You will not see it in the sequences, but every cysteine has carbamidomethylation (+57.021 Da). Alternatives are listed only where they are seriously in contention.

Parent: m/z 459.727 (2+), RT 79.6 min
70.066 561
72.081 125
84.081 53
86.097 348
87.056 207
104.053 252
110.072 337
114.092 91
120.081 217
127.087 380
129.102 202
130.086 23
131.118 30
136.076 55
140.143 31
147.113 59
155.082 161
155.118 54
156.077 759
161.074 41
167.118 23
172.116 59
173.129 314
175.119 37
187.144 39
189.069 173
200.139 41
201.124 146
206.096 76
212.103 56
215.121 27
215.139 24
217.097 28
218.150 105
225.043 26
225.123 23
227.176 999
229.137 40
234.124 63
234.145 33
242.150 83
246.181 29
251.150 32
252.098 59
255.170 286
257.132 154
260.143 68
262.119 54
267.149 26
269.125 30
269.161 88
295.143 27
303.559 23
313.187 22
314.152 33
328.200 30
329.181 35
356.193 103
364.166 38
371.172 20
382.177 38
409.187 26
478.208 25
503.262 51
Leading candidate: GPNFFSLH - 99%
Modified residues: none
Formula: C44H59N11O11
Theoretical neutral mass: 917.4396 Da
Matched intensity: 54%
Backbone bonds with an ion: 6 of 7
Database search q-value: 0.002
Observed mass: 917.439 Da
Assignments:
m/z 70.066: Imm-P
m/z 86.097: Imm-L/I
m/z 87.056: Imm-N
m/z 110.072: Imm-H
m/z 120.081: Imm-F
m/z 127.087: a_2
m/z 155.082: b_2
m/z 156.077: y_1
m/z 173.129: internal SL-CO
m/z 201.124: internal SL
m/z 212.103: internal PN
m/z 234.124: internal NF-CO
m/z 251.150: y_2-H2O
m/z 252.098: b_3-NH3
m/z 262.119: internal NF
m/z 267.149: internal FF-CO
m/z 269.125: b_3
m/z 269.161: y_2
m/z 295.143: internal FF
m/z 356.193: y_3
m/z 364.166: internal FFS-H2O
m/z 382.177: internal FFS
m/z 409.187: internal NFF
m/z 503.262: y_4

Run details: This one is from Staphylococcus aureus. The sample: strain: SA191REV (sequence type 239); material: cells; medium: LB. Proteolysis was carried out with trypsin. Acquisition was done on Q Exactive HF.